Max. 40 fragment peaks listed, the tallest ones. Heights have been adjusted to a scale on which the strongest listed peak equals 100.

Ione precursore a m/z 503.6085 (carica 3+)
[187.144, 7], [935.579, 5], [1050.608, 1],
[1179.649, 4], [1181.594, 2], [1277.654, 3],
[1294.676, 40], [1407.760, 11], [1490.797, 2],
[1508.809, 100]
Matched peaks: 935.58 (y7); 1050.61 (y8); 1179.65 (y9); 1294.68 (y10); 1407.76 (y11); 1277.65 (y10-NH3); 187.14 (a2); 1508.81 (precursor)
Suggested sequence: TLDEDSRRKYLL (confidence 0.90)
Monoisotopic mass: 1507.7995 Da | Precursor error: +2.8 ppm | Explained intensity: 98% | Backbone bonds with an ion: 5 of 11 | Neutral mass: 1507.804 Da

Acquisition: Sample origin: Homo sapiens. Sample details: run type: fraction series; strain: SK-N-MC expressing HLA-A*02:01; material: cells; health: Ewing sarcoma; treatment: untreated; extract: HLA class I peptides (bb7.2 immunoprecipitation); fraction: 10. Data were acquired on peptides that had not been treated with a protease. MS instrument: Orbitrap Fusion.